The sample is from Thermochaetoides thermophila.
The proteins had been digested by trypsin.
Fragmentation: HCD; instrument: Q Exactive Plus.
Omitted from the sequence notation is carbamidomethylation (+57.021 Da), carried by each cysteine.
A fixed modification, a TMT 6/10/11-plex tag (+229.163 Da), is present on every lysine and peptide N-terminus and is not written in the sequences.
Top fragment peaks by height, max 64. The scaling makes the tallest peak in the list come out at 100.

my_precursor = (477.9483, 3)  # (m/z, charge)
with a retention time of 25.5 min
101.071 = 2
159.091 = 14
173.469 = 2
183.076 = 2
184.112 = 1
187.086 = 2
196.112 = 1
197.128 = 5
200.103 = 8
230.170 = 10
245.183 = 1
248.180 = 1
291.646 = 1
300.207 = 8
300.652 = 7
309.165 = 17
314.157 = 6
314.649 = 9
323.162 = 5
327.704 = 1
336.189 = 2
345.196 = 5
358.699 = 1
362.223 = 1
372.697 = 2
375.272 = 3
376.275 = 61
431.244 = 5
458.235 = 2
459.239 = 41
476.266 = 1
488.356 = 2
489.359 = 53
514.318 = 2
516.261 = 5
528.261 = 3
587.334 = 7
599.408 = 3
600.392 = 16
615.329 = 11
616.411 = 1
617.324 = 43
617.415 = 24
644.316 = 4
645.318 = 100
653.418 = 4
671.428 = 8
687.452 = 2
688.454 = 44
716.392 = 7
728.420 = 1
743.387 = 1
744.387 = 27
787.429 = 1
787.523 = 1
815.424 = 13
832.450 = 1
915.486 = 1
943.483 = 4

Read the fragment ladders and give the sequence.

Precursor (3+) at m/z 477.9483: neutral mass 1430.823 Da.

y series, read from the C-terminus, beginning at water plus a proton (19.018):
y1 376.275: +357.257 = K(+229.16)
y2 489.359: +113.084 = L/I
y3 617.415: +128.056 = Q
y4 688.454: +71.039 = A
y5 787.523: +99.069 = V
Delta mass, final y ion to intact peptide (MH+): 644.31 = unidentified residues

The b-ion series, read from the N-terminus, with a start of 1.007 (one proton):
b1 345.196: +344.189 = D with the terminal +229.16
b2 459.239: +114.043 = N
b3 645.318: +186.079 = W
b4 744.387: +99.069 = V
b5 815.424: +71.037 = A
b6 943.483: +128.059 = Q
From the end of the b ladder to the whole peptide (MH+, less water): 470.34 = maybe K(+229.16) + L/I; order not shown

The peptide DNWVAQLK is the match, with a theoretical mass of 1430.829 Da. The steps do not tell L from I, so the letters chosen there are not shown by the ladders.

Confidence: near certain, 99%
Peak labels: {"y1": 376.275, "y2": 489.359, "y2^2": 245.183, "y3": 617.415, "y4": 688.454, "y5": 787.523, "b1": 345.196, "b2": 459.239, "b3": 645.318, "b4": 744.387, "b5": 815.424, "b6": 943.483, "y3-H2O": 599.408, "y3-NH3": 600.392, "y4-NH3": 671.428, "a2": 431.244, "a3": 617.324, "a4": 716.392, "a5": 787.429, "a6": 915.486, "int(AQ)": 200.103, "immonium Q": 101.071, "immonium W": 159.091, "intact tag": 230.170}